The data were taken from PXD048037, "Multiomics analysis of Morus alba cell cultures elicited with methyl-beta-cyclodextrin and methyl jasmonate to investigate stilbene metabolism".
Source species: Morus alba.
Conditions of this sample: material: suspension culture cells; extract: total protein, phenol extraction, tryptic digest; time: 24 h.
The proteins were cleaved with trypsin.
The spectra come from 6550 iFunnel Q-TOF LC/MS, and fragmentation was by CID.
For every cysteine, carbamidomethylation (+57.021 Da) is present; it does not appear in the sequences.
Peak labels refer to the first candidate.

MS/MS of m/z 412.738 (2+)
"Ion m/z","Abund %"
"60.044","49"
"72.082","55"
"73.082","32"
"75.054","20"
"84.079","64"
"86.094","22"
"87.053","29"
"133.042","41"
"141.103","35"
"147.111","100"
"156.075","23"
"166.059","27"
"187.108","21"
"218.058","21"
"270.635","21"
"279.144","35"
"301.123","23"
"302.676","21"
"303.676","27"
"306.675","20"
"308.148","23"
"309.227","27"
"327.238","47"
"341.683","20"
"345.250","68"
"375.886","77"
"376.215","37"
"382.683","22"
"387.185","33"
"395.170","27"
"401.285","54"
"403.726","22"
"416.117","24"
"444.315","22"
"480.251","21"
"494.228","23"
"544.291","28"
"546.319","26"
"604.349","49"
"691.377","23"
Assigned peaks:
60.044,immonium S
84.079,immonium K-NH3
86.094,immonium L/I
147.111,y1
166.059,b1
279.144,b2
403.726,parent-H2O++
494.228,b4
546.319,y5
Hits:
#1 (+27.99)-HLQSIAK [fair]
Precursor neutral mass: 823.461 Da